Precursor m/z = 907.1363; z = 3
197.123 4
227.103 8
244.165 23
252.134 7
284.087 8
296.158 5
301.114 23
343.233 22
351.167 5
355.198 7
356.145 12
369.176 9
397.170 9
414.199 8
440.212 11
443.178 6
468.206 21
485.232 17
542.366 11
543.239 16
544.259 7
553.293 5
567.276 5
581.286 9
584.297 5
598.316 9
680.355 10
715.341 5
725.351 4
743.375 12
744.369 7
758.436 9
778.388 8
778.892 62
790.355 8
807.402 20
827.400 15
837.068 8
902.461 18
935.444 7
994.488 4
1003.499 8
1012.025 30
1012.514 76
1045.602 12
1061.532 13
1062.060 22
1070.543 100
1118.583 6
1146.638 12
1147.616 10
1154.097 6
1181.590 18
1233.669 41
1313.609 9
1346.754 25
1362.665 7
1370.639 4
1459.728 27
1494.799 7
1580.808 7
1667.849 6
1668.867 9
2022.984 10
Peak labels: 343.23 (y_3 +PVK), 542.37 (y_5 +AK), 758.44 (y_7 +TD), 1045.60 (y_10 +STV), 1146.64 (y_11 +T), 1233.67 (y_12 +S), 1346.75 (y_13 +L), 2022.98 (y_19), 1012.03 (y_19++), 1061.53 (y_20++ +V), 301.11 (b_3 +GNE), 414.20 (b_4 +L), 485.23 (b_5 +A), 598.32 (b_6 +I), 1003.50 (y_19-NH3++), 284.09 (b_3-NH3), 397.17 (b_4-NH3), 468.21 (b_5-NH3), 581.29 (b_6-NH3), 680.36 (b_7-NH3), 356.15 (internal PEE), 443.18 (internal PEES)
Suggested sequence: GNELAIVPEESSFLSTSTVTDAKPVK, probability 0.90
Mods: none | Precursor error: -3.4 ppm | Bond coverage: 12 of 25 | Protein match: Peptidase S59 domain-containing protein (SMACR_03414, A0A8S8ZGR2) | Neutral mass: 2718.387 Da

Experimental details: The biological source of the sample is Sordaria macrospora. Conditions of this sample: strain: R19027 (wild type); genotype: wild type; genome: PRJNA391581; material: mycelium; time: 7 days; medium: BMM liquid medium; method: trypsin digestion, pH 8. Proteins were proteolysed with trypsin.